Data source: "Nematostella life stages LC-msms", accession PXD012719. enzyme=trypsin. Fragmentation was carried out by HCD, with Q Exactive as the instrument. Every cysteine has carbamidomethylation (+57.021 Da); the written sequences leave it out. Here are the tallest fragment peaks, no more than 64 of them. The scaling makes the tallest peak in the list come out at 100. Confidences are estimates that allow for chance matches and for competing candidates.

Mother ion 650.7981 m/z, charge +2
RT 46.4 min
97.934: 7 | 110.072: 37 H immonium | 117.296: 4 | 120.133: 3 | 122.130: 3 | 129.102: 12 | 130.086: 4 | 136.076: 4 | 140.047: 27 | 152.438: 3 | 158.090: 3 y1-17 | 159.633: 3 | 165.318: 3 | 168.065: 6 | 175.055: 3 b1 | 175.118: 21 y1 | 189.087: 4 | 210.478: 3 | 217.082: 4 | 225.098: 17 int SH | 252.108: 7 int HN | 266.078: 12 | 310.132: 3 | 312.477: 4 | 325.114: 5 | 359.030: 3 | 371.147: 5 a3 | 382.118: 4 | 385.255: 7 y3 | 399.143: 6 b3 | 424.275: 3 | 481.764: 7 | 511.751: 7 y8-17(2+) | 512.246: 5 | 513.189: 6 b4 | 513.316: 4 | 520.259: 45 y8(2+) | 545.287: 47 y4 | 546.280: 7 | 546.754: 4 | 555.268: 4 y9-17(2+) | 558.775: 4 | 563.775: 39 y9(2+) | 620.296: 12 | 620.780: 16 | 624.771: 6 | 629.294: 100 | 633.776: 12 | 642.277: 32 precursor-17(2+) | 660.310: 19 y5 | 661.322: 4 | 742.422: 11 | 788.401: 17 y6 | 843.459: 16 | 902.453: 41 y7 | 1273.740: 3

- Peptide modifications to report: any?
  Yes, it is modified: carbamylation on the N-terminus.

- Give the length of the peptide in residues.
  It contains 10 residues.

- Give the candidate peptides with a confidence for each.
  1. (carb)-MSHNKDCPIR (85%)